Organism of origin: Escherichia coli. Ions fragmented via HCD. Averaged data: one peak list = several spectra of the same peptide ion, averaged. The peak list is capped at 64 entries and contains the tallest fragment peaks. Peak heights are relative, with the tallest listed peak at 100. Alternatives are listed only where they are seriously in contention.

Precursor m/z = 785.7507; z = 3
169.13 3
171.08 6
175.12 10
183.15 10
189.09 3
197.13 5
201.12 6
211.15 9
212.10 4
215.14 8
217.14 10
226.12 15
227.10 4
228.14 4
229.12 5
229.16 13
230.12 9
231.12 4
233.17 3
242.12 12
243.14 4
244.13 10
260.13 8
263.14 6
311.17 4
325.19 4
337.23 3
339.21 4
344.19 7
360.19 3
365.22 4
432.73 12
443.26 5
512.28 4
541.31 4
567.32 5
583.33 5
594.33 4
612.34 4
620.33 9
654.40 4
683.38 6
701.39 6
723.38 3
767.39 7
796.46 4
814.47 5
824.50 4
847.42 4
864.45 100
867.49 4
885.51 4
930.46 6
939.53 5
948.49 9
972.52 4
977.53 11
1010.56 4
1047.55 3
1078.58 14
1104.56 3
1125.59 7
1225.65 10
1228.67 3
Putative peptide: TSALGSLALASSAFTLPFSQMVR
Probability: 0.99
Molecular formula: C105H171N27O32S
Theoretical neutral mass: 2354.2304 Da
Intensity explained: 58%
Organism: Escherichia coli
Residues whose order the peaks leave open: T1-S2, L4-A8, S11-A13, S19-V22
Peak identities:
b2-H2O	171.08
y1	175.12
LP-CO internal	183.15
b2	189.09
TL-H2O internal	197.13
SL internal	201.12
LP internal	211.15
TL internal	215.14
MV internal	231.12
b3-H2O	242.12
b3	260.13
y7++	432.73
b7-H2O	612.34
y5	620.33
b8-H2O	683.38
b8	701.39
y6	767.39
b9-H2O	796.46
b9	814.47
y7-NH3	847.42
y7	864.45
b10-H2O	867.49
b10	885.51
y8	977.53
y9	1078.58
y10	1225.65